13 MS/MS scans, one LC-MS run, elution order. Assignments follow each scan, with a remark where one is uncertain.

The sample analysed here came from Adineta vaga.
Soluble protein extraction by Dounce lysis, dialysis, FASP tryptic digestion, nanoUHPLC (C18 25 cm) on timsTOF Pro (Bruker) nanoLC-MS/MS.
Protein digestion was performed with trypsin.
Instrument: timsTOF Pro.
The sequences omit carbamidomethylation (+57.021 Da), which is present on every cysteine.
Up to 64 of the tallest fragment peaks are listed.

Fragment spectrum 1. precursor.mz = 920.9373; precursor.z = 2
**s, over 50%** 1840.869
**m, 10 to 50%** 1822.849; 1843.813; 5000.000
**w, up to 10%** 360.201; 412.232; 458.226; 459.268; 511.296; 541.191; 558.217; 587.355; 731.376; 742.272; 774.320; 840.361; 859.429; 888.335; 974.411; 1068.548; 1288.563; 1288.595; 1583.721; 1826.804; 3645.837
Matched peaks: 412.232 is y(3) +HQK, 511.296 is y(4) +V, 1583.721 is y(14), 458.226 is b(4), 774.320 is b(7) +SND, 974.411 is b(9) +AE, 1840.869 is parent
Hits:
1. EKAESNDAEDQIVHQK [probable]
Error: +0.1 ppm | Explained intensity: 63%

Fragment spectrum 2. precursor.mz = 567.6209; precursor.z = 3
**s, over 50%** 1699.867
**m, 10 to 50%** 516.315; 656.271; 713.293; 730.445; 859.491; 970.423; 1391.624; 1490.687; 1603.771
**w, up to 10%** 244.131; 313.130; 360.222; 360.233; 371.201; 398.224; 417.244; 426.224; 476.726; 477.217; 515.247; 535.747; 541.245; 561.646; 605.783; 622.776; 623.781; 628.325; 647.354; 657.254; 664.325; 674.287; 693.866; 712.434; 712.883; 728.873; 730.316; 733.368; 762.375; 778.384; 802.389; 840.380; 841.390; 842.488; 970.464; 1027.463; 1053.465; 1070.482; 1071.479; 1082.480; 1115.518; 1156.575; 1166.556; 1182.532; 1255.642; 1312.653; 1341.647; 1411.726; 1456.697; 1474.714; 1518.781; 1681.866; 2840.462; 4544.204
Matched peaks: 360.222 is y(3) +VNK, 417.244 is y(4) +G, 516.315 is y(5) +V, 730.445 is y(7) +TI, 859.491 is y(8) +E, 1518.781 is y(14), 657.254 is b(6), 1341.647 is b(13), 244.131 is y(2)-NH3, 712.434 is y(7)-H2O
Hits:
1. (pyro)-QAMIDDGKETIVGVNK [probable]
Error: -2.5 ppm | Explained intensity: 15%

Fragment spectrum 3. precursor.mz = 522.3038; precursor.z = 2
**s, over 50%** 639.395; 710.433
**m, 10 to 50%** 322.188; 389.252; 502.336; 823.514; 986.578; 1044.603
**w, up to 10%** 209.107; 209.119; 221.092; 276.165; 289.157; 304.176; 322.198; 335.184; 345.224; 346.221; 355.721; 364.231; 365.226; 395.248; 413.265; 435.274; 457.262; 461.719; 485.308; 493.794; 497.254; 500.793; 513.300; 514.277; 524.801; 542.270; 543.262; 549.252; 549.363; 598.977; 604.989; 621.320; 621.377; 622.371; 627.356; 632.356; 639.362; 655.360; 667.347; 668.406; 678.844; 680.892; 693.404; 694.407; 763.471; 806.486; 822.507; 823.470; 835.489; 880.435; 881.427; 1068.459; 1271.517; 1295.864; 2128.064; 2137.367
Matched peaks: 276.165 is y(2) +TR, 389.252 is y(3) +L, 502.336 is y(4) +L, 639.395 is y(5) +H, 710.433 is y(6) +A, 355.721 is y(6)++, 823.514 is y(7) +L, 986.578 is y(8) +Y, 493.794 is y(8)++, 221.092 is b(2) +GY, 542.270 is b(5) +LAH, 655.360 is b(6) +L, 485.308 is y(4)-NH3, 621.377 is y(5)-H2O, 622.371 is y(5)-NH3, 693.404 is y(6)-NH3, 806.486 is y(7)-NH3, 514.277 is a(5), 513.300 is parent-H2O++, 322.188 is internal LAH, 435.274 is internal LAHL
Hits:
1. GYLAHLLTR [confident]
Error: +0.7 ppm | Explained intensity: 78%

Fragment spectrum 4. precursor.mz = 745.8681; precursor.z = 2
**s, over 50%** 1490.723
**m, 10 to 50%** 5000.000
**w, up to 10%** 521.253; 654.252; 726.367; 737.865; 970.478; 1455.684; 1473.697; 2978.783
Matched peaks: 521.253 is y(4), 970.478 is b(7), 1490.723 is parent
Hits:
1. RNFYFLEMNTR [possible]

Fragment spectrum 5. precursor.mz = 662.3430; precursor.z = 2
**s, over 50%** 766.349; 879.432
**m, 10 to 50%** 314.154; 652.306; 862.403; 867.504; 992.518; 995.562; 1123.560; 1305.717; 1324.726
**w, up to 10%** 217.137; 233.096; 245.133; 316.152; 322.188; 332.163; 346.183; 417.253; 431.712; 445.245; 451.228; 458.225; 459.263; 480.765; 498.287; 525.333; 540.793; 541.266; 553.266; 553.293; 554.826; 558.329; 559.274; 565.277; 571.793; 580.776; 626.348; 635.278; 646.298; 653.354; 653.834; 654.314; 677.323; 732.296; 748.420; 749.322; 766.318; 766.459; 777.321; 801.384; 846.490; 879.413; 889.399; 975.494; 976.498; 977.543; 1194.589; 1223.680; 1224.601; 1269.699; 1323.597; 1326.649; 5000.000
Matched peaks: 322.188 is y(2) +FR, 451.228 is y(3) +E, 565.277 is y(4) +N, 652.306 is y(5) +S, 766.349 is y(6) +N, 879.432 is y(7) +L, 992.518 is y(8) +I, 1123.560 is y(9) +M, 1224.601 is y(10) +T, 332.163 is b(3) +VTM, 445.245 is b(4) +I, 558.329 is b(5) +L, 635.278 is y(5)-NH3, 749.322 is y(6)-NH3, 862.403 is y(7)-NH3, 431.712 is y(7)-NH3++, 975.494 is y(8)-NH3, 314.154 is b(3)-H2O, 417.253 is a(4), 653.834 is parent-NH3++, 217.137 is internal MI-CO, 233.096 is internal TM, 245.133 is internal MI, 346.183 is internal TMI, 459.263 is internal TMIL
Hits:
1. VTMILNSNEFR [confident]
Error: +4.7 ppm | Explained intensity: 67%
Probable co-eluting peptide: TDIQTLEHVLR (2+, m/z 662.87): 458.225 is b(4), 559.274 is b(5), 766.459 is y(6), 867.504 is y(7), 995.562 is y(8), 1223.680 is y(10)

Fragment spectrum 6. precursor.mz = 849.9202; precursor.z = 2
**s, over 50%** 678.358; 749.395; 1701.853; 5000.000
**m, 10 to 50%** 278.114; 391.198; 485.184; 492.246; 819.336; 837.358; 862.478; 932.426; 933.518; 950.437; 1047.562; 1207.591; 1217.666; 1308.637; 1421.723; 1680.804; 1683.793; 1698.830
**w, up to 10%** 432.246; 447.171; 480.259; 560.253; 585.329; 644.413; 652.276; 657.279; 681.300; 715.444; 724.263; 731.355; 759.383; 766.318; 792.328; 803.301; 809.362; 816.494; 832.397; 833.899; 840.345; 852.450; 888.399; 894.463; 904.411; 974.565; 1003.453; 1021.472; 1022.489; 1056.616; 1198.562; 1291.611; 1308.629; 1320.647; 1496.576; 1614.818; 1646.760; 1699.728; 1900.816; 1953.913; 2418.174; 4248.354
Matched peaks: 480.259 is y(4), 678.358 is y(6) +PT, 749.395 is y(7) +A, 862.478 is y(8) +I, 933.518 is y(9) +A, 1047.562 is y(10) +N, 1207.591 is y(11) +C, 1308.637 is y(12) +T, 1421.723 is y(13) +I, 278.114 is b(2) +YN, 391.198 is b(3) +I, 492.246 is b(4) +T, 652.276 is b(5) +C, 766.318 is b(6) +N, 837.358 is b(7) +A, 950.437 is b(8) +I, 1021.472 is b(9) +A, 1291.611 is y(12)-NH3, 759.383 is y(14)-H2O++, 932.426 is b(8)-H2O, 809.362 is a(7), 1698.830 is parent
Hits:
1. YNITCNAIAPTAFSR [confident]
Error: +3.7 ppm | Explained intensity: 55%
Probable co-eluting peptide: LVQDVANNTNEEAGDGTTAATILAR (3+, m/z 848.76): 644.413 is y(6), 715.444 is y(7), 816.494 is y(8), 974.565 is y(10)

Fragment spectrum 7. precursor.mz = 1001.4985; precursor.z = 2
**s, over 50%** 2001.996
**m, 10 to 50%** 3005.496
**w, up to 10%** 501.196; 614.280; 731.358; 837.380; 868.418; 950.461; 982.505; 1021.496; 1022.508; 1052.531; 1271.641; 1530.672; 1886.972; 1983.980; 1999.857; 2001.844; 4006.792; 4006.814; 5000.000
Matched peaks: 837.380 is y(8), 950.461 is y(9) +L, 1021.496 is y(10) +A, 1271.641 is y(12) +HI, 1886.972 is y(18), 731.358 is b(7), 868.418 is b(8) +H, 1052.531 is b(10) +IA, 501.196 is b(5)-H2O, 614.280 is b(6)-H2O, 2001.996 is parent
Hits:
1. DTQSSLVHIALACEGVSSK [probable]
Error: -0.6 ppm | Explained intensity: 73%

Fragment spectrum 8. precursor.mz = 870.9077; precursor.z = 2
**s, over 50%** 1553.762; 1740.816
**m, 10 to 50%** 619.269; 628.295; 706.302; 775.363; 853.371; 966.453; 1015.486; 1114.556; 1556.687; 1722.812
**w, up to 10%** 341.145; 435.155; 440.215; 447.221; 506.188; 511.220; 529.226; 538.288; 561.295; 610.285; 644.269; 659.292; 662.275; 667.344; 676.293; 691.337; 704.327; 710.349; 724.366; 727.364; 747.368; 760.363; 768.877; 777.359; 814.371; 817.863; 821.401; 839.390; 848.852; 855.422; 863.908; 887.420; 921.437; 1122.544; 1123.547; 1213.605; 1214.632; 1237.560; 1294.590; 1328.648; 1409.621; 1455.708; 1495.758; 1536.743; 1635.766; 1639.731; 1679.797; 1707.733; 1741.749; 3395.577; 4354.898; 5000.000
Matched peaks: 706.302 is y(6), 853.371 is y(7) +F, 966.453 is y(8) +L, 1294.590 is y(12), 1409.621 is y(13) +D, 1556.687 is y(14) +F, 814.371 is y(15)++ +A, 447.221 is b(4), 619.269 is b(6) +GD, 676.293 is b(7) +G, 775.363 is b(8) +V, 1122.544 is b(11) +LFS, 1237.560 is b(12) +D, 610.285 is y(11)-H2O++, 747.368 is a(8), 1740.816 is parent, 1123.547 is b(11) isotope
Hits:
1. IAFDGDGVLFSDEAER [confident]
Error: +0.3 ppm | Explained intensity: 41%

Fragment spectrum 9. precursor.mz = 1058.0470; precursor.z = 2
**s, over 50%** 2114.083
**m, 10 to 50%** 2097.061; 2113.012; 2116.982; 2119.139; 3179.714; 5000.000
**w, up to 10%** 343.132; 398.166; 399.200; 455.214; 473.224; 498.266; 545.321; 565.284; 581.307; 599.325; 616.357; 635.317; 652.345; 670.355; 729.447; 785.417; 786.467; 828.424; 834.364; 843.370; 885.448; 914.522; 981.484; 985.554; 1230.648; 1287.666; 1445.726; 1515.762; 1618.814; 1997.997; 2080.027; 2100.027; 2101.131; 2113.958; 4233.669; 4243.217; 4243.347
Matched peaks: 545.321 is y(4), 616.357 is y(5) +A, 729.447 is y(6) +L, 786.467 is y(7) +G, 914.522 is y(8) +Q, 985.554 is y(9) +A, 1230.648 is y(11) +NM, 1287.666 is y(12) +G, 1445.726 is y(14) +SA, 399.200 is b(4), 498.266 is b(5) +V, 599.325 is b(6) +T, 670.355 is b(7) +A, 828.424 is b(9) +SA, 885.448 is b(10) +G, 581.307 is b(6)-H2O, 652.345 is b(7)-H2O, 981.484 is b(11)-H2O
Hits:
1. QNGVVTASAGNMAQGLAWIAR [probable]
Error: +4.9 ppm | Explained intensity: 12%

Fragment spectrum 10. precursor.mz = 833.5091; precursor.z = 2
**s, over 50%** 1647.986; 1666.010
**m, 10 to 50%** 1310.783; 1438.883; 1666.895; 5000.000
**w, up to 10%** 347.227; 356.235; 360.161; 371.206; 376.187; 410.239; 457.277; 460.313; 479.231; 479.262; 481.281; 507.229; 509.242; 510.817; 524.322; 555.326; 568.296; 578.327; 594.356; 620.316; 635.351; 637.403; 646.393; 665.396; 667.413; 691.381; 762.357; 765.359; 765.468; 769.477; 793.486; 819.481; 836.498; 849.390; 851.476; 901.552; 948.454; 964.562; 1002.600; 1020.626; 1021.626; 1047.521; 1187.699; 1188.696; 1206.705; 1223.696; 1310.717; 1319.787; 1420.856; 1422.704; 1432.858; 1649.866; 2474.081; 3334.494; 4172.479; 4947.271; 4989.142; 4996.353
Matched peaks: 347.227 is y(3) +LSK, 460.313 is y(4) +L, 646.393 is y(5) +W, 901.552 is y(8) +ALA, 1310.783 is y(12), 1438.883 is y(13) +K, 769.477 is y(14)++ +V, 356.235 is b(3) +QVK, 524.322 is b(5) +PA, 765.468 is b(7) +QL, 836.498 is b(8) +A, 1020.626 is b(10) +LA, 510.817 is b(10)++, 1206.705 is b(11) +W, 1319.787 is b(12) +L, 1432.858 is b(13) +L, 1420.856 is y(13)-H2O, 635.351 is b(6)-NH3, 819.481 is b(8)-NH3, 410.239 is b(8)-NH3++, 1002.600 is b(10)-H2O, 1188.696 is b(11)-H2O, 1666.010 is parent, 371.206 is internal LAW, 481.281 is internal PAQLA, 1021.626 is b(10) isotope
Hits:
1. QVKPAQLALAWLLSK [likely]
2. QVKPAQLALAWILSK [unlikely]

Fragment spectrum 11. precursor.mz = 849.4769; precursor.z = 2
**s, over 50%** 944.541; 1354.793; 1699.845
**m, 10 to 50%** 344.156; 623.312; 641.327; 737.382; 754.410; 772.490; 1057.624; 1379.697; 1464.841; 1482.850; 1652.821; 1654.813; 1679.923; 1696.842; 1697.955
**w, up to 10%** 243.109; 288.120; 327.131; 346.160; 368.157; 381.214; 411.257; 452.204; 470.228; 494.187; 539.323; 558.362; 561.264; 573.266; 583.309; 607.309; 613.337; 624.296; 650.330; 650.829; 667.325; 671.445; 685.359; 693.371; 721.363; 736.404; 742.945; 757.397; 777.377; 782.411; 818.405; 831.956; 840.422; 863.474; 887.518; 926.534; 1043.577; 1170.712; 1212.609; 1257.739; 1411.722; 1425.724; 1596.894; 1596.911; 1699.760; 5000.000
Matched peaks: 558.362 is y(5), 671.445 is y(6) +L, 772.490 is y(7) +T, 887.518 is y(8) +D, 944.541 is y(9) +G, 1057.624 is y(10) +L, 1170.712 is y(11) +L, 1257.739 is y(12) +S, 1354.793 is y(13) +P, 1482.850 is y(14) +Q, 1596.894 is y(15) +N, 344.156 is b(3) +TNQ, 641.327 is b(6) +PSL, 754.410 is b(7) +L, 926.534 is y(9)-H2O, 1464.841 is y(14)-H2O, 327.131 is b(3)-NH3, 623.312 is b(6)-H2O, 624.296 is b(6)-NH3, 736.404 is b(7)-H2O, 737.382 is b(7)-NH3, 243.109 is internal NQ, 411.257 is internal PSLL, 583.309 is internal PSLLGD
Hits:
1. TNQPSLLGDTLGQILK [confident]
Error: +1.9 ppm | Explained intensity: 54%

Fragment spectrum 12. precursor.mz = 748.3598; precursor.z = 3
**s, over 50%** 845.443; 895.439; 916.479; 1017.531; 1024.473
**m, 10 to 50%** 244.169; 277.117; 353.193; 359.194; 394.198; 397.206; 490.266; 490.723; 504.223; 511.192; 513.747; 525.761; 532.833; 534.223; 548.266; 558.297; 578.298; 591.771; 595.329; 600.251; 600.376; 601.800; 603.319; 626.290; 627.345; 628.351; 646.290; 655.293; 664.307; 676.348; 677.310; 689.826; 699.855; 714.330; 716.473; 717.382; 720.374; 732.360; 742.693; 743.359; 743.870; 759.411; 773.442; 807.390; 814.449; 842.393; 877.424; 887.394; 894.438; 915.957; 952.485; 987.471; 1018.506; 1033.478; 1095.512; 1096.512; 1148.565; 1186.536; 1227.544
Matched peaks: 244.169 is y(2) +PK, 359.194 is y(3) +D, 603.319 is y(5) +LM, 732.360 is y(6) +E, 845.443 is y(7) +L, 916.479 is y(8) +A, 1017.531 is y(9) +T, 1148.565 is y(10) +M, 534.223 is b(4), 895.439 is b(7) +TLF, 1024.473 is b(8) +E, 1095.512 is b(9) +A, 548.266 is b(9)++, 664.307 is b(11)++ +MT, 877.424 is b(15)++, 601.800 is y(11)-NH3++, 504.223 is b(8)-NH3++, 655.293 is b(11)-H2O++, 742.693 is parent-NH3+++, 277.117 is internal FE
Hits:
1. DRDFTLFEAMTALELMDPK [confident]
Error: -3.3 ppm | Explained intensity: 51%

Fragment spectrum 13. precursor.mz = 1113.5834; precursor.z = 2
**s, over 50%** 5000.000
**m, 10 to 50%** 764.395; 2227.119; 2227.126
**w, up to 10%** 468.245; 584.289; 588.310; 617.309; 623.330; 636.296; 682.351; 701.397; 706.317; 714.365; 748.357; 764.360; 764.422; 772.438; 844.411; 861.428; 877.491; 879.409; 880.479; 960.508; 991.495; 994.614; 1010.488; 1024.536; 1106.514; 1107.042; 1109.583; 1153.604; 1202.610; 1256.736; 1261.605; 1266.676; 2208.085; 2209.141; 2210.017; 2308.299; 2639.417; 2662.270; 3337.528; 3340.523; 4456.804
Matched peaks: 764.395 is y(6), 877.491 is y(7) +I, 1024.536 is y(8) +F, 1153.604 is y(9) +E, 1266.676 is y(10) +L, 748.357 is b(6), 861.428 is b(7) +L, 960.508 is b(8) +V, 1202.610 is b(10) +LE, 844.411 is b(7)-NH3
Hits:
1. EEVYLNLVLEFIPETVYR [probable]
Error: -4.4 ppm | Explained intensity: 14%